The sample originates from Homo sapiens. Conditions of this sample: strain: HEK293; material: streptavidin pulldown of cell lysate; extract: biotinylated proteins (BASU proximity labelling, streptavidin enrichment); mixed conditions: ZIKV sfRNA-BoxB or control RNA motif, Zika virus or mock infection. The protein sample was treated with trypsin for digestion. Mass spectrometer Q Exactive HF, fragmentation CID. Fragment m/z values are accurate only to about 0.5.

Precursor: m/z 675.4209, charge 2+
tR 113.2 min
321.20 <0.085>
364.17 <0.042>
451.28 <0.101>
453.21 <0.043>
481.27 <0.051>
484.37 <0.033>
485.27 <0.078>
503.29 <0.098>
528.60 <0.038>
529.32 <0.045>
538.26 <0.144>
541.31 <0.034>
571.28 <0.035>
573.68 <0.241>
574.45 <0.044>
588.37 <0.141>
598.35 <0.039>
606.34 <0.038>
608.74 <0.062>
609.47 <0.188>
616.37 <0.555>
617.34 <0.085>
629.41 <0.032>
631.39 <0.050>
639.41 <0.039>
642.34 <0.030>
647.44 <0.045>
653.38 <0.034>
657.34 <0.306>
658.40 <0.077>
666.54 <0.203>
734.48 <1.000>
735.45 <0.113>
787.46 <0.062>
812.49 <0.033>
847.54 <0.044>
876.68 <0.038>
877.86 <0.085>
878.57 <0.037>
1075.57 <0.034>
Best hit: FLELLPVSK(+304.21) (prob. 99%)
PTMs: a TMTpro tag on K9; Molecular formula: C59[13C]7H109N11[15N]2O16; Error: -1.4 ppm; Share of listed intensity explained: 59%; Cleavages seen: 4 of 8; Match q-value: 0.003
Peak labels: 451.28 -> y1+, 538.26 -> y2+, 734.48 -> y4+, 847.54 -> y5+, 503.29 -> b4+, 616.37 -> b5+, 812.49 -> b7+, 485.27 -> b4-H2O+, 598.35 -> b5-H2O+, 588.37 -> a5+, 666.54 -> parent-H2O++, 617.34 -> b5+ isotope, 735.45 -> y4+ isotope